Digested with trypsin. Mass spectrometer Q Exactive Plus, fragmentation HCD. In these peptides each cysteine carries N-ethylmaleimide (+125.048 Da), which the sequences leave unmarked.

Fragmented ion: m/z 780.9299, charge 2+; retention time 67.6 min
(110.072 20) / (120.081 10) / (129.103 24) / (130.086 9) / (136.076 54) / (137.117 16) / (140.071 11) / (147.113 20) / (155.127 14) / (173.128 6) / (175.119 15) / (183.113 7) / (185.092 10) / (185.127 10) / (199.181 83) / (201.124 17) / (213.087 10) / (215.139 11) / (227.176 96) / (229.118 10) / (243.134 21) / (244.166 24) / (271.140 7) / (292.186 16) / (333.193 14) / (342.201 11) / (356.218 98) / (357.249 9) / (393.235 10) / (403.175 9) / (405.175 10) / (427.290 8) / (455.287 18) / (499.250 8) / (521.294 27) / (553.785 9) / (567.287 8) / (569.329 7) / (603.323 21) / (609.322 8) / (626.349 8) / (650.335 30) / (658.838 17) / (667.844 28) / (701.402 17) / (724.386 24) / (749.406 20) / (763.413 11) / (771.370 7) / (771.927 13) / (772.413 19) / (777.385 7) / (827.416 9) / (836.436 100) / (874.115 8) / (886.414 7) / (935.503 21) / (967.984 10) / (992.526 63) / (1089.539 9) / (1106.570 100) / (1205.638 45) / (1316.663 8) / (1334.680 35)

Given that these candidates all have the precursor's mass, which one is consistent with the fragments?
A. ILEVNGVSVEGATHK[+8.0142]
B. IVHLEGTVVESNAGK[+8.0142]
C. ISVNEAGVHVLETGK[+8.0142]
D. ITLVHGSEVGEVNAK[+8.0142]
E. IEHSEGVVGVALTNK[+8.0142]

A

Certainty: very strong
Fragment annotation: Imm-H = 110.072, y(1)-H2O = 137.117, y(1) = 155.127, a(2) = 199.181, internal-EV-CO = 201.124, internal-LE-CO = 215.139, b(2) = 227.176, internal-EV = 229.118, internal-LE = 243.134, internal-VNG = 271.140, y(2) = 292.186, internal-LEV = 342.201, b(3) = 356.218, y(3) = 393.235, a(4) = 427.290, b(4) = 455.287, y(5) = 521.294, y(11)^2 = 553.785, b(5) = 569.329, y(12)^2 = 603.323, b(6)-NH3 = 609.322, b(6) = 626.349, y(6) = 650.335, y(13)-H2O^2 = 658.838, y(13)^2 = 667.844, y(14)^2 = 724.386, y(7) = 749.406, parent-H2O^2 = 771.927, parent-NH3^2 = 772.413, y(8) = 836.436, y(9) = 935.503, y(10) = 992.526, y(11)-NH3 = 1089.539, y(11) = 1106.570, y(12) = 1205.638, y(13)-H2O = 1316.663, y(13) = 1334.680